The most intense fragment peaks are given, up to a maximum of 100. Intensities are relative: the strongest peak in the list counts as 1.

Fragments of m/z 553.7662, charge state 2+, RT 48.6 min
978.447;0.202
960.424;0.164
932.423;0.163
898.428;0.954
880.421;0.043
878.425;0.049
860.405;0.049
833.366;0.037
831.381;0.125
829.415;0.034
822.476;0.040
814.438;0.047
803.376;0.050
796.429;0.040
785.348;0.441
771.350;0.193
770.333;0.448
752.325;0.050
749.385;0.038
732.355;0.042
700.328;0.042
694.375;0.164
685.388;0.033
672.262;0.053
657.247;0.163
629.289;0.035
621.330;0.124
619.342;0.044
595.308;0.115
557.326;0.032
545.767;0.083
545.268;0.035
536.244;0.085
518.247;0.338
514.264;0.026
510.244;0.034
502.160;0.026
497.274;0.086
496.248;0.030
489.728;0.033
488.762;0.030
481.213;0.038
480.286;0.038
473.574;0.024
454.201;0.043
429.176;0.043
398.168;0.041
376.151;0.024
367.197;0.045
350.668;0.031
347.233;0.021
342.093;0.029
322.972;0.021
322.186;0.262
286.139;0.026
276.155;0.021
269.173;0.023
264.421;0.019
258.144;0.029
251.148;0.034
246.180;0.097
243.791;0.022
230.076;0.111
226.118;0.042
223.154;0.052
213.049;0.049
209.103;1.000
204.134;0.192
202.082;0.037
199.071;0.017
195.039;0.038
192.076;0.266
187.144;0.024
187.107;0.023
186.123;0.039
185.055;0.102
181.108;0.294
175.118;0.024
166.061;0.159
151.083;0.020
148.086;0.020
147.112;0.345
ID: AHILNEMEK plus a sodium ion in place of a proton (+21.982 Da), site not determined
Reliability: 90%
Protein match: Polyribonucleotide nucleotidyltransferase (pnp, Q6MMS2) | Position in protein: 534-542 | Organism: Bdellovibrio bacteriovorus
Assignments: 147.112 y1, 276.155 y2, 672.262 y5, 785.348 y6, 898.428 y7, 518.247 y8++, 209.103 b2, 322.186 b3, 700.328 b6, 350.668 b6++, 831.381 b7, 960.424 b8, 258.144 y2-H2O, 880.421 y7-H2O, 181.108 a2, 932.423 a8, 223.154 internal-HI-CO, 251.148 internal-HI

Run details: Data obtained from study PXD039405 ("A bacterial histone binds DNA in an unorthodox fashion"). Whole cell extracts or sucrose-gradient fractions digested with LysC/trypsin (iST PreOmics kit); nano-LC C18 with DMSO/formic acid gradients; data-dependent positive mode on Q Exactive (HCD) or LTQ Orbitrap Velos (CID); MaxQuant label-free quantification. Sample conditions: organism: Bdellovibrio bacteriovorus; material: cells; extract: whole cell extract; method: Q Exactive, HCD, 120 min gradient. enzyme=trypsin. Fragmented by HCD.